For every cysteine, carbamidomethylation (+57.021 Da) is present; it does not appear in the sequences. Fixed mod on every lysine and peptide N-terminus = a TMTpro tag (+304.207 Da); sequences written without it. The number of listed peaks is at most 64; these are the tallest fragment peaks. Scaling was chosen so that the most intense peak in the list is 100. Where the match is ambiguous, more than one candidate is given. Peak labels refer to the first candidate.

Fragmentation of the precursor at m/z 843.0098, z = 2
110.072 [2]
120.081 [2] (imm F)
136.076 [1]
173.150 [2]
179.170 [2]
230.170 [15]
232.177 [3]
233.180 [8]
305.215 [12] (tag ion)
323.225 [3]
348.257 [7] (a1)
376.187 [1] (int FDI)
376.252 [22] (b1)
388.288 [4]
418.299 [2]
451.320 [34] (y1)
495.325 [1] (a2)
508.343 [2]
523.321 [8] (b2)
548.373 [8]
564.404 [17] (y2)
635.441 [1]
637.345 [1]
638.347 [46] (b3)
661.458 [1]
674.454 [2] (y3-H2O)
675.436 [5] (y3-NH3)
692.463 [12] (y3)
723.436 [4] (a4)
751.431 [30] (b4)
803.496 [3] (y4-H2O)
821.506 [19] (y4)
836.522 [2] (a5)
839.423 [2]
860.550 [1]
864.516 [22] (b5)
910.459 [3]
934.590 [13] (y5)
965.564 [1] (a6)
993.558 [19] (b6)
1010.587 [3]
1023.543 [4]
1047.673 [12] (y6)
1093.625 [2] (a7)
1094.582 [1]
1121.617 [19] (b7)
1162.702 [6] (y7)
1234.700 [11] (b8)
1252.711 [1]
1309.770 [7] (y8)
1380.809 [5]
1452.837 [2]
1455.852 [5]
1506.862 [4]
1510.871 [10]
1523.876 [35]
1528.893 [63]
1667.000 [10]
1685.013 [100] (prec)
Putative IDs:
1. AFDIIEQLK (99%)
Calculated monoisotopic mass: 1684.0057 Da
Error: -0.4 ppm
Explained intensity: 68%
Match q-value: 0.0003
Source protein: Nuclear pore complex protein Nup93 (NUP93, A0A9F2WBL9)
Protein's organism: Python bivittatus
Neutral mass: 1684.005 Da
Order not shown by the fragments: none

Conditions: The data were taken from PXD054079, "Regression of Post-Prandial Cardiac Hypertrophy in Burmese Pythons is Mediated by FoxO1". The sample under study is from Python bivittatus. The sample: material: heart ventricle tissue; mixed: pooled feeding timepoints (TMT multiplex). Enzyme: trypsin. Acquisition was done on Q Exactive HF-X. Fragment peaks have been charge-reduced to 1+ wherever their charge could be determined.